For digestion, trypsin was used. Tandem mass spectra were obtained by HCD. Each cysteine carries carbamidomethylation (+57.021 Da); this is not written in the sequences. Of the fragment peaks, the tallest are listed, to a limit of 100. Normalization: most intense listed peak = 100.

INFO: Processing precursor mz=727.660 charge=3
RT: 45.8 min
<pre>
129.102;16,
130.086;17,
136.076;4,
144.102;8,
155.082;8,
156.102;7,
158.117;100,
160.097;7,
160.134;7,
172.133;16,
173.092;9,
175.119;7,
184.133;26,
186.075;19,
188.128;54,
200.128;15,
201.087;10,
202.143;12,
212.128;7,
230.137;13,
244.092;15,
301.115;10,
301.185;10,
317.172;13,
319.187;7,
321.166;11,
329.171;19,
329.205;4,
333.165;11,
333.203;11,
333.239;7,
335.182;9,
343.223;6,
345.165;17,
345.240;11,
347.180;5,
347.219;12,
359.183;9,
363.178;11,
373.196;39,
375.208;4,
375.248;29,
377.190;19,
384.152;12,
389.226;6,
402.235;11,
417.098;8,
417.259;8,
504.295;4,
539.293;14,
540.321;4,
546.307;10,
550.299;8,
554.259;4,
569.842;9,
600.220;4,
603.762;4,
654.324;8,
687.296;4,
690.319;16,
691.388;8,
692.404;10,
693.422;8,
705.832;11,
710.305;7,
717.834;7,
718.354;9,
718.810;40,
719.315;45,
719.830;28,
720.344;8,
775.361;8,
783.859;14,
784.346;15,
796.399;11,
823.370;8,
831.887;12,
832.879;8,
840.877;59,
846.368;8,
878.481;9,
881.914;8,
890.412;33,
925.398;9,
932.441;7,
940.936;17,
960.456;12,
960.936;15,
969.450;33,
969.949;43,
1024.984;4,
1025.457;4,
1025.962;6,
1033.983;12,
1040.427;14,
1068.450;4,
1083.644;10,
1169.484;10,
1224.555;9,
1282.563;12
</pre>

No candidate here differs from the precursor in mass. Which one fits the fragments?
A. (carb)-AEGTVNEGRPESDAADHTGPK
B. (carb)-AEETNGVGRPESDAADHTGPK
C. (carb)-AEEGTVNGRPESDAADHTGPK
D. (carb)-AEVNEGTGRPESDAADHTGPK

(A)

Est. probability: 99%
What each peak is:
129.102: y1-18
130.086: y1-17
244.092: b2
301.115: b3
301.185: y3
363.178: y7^2+
384.152: b4-18
402.235: y4
539.293: y5
603.762: y12-18^2+
654.324: y6
775.361: y15-17^2+
783.859: y15^2+
796.399: y8
831.887: y16-18^2+
840.877: y16^2+
881.914: y17-17^2+
890.412: y17^2+
932.441: y18-17^2+
940.936: y18^2+
960.456: y19-18^2+
960.936: y19-17^2+
969.450: y19^2+
969.949: y19^2+ isotope
1024.984: y20-18^2+
1025.457: y20-17^2+
1025.962: y20-17^2+ isotope
1033.983: y20^2+
1224.555: y12